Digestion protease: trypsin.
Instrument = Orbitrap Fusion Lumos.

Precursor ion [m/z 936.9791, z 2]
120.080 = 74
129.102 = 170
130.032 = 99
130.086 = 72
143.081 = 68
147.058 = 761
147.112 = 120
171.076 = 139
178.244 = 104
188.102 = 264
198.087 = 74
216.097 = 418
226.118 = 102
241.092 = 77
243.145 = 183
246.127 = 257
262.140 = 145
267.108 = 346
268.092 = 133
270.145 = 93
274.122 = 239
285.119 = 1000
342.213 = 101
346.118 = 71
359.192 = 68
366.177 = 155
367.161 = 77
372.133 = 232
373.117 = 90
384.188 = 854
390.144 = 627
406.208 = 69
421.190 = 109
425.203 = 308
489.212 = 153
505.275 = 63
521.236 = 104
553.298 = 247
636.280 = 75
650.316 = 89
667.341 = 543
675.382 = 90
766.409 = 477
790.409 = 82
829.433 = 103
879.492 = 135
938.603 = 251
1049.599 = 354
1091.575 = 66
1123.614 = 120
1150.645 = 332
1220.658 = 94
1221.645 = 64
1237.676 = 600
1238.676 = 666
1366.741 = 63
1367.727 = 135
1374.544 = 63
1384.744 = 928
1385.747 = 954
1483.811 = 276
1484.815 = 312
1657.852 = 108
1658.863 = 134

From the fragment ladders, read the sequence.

Precursor at m/z 936.9791 and 2+, hence neutral mass 1871.944 Da.

y series, reading in from the C-terminus, initial value water plus a proton (19.018):
y1 147.112: +128.094 = K
y2 262.140: +115.028 = D
y3 425.203: +163.063 = Y
y4 553.298: +128.095 = K
y5 667.341: +114.043 = N
y6 766.409: +99.068 = V
y7 879.492: +113.083 = L/I
y9 1049.599: +170.107 = a gap that could be A + V, or G + L/I
y10 1150.645: +101.046 = T
y11 1237.676: +87.031 = S
y12 1384.744: +147.068 = F
y13 1483.811: +99.067 = V
y? 1657.852: +174.041 = a gap, not read here
The gap from the last y ion to the whole peptide (MH+) is 215.10, which corresponds to a gap that could be N + T, or Q + S

b-ion series, N-terminus onward, starting at 1.007 (a proton):
b2 216.097: +215.090 = a gap that could be N + T, or Q + S
b? 390.144: +174.047 = maybe S + S
b? 489.212: +99.068 = V
b? 636.280: +147.068 = F

Sequence with mass gaps: <gap 215.090><gap 174.047>VFST<gap 170.107>LVNKYDK. Mass does not tell L from I, so L stands for either.

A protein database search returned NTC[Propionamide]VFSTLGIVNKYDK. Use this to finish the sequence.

215.090 = NT (calculated 215.091)
174.047 = C[Propionamide] (calculated 174.046)
170.107 = LG (calculated 170.106)
Whole peptide: calculated 1871.945 Da, measured 1871.944.

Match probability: 0.90
Fragment matches: y12+ isotope = 1385.747 | y12+ = 1384.744 | y11+ isotope = 1238.676 | b3+ = 390.144 | y11+ = 1237.676 | y5+ = 667.341 | y6+ = 766.409 | b2+ = 216.097 | y9+ = 1049.599 | y10+ = 1150.645 | y13+ isotope = 1484.815 | y3+ = 425.203 | y13+ = 1483.811 | a2+ = 188.102 | C[Propionamide]V-CO internal = 246.127 | y4+ = 553.298 | C[Propionamide]V internal = 274.122 | b3-H2O+ = 372.133 | NK internal = 243.145 | y1-H2O+ = 129.102 | b4+ = 489.212 | y2+ = 262.140 | y7+ = 879.492 | y12-NH3+ = 1367.727 | y14+ isotope = 1658.863 | y1+ = 147.112 | C[Propionamide]VF internal = 421.190 | y14+ = 1657.852 | NKYD internal = 521.236 | y14++ = 829.433 | VNK internal = 342.213 | y11-NH3+ = 1220.658 | b3-NH3+ = 373.117 | y5-NH3+ = 650.316 | b5+ = 636.280 | Imm-F = 120.080 | b2-H2O+ = 198.087 | y1-NH3+ = 130.086 | NKY internal = 406.208 | STLG internal = 359.192 | y12-H2O+ = 1366.741 | VNKY internal = 505.275